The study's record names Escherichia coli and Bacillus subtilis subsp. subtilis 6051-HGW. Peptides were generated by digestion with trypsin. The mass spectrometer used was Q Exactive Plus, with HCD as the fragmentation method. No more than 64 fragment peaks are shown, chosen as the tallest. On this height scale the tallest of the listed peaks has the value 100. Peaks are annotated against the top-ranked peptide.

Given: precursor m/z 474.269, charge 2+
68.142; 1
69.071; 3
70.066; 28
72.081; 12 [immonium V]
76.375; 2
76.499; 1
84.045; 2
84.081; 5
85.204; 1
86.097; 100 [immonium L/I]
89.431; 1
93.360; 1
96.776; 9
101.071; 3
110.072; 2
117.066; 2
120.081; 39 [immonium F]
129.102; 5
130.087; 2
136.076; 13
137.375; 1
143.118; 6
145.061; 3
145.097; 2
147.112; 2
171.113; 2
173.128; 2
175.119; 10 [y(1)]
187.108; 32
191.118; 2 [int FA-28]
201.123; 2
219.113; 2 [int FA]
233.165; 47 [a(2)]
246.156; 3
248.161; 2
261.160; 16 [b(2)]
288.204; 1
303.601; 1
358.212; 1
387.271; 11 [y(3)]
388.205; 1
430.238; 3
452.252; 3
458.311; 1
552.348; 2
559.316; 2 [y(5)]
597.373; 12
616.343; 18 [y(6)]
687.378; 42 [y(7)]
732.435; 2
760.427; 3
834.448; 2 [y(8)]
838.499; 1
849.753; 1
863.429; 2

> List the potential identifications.
IFAGGDIVR - confident, 99%

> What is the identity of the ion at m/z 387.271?
m/z 387.271: y(3), the last 3 residues (IVR), charge 1+.

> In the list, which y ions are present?
y1, y3, y5, y6, y7 and y8.

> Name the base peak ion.
The ion at m/z 86.097 is immonium L/I, corresponding to the immonium ion of leucine or isoleucine.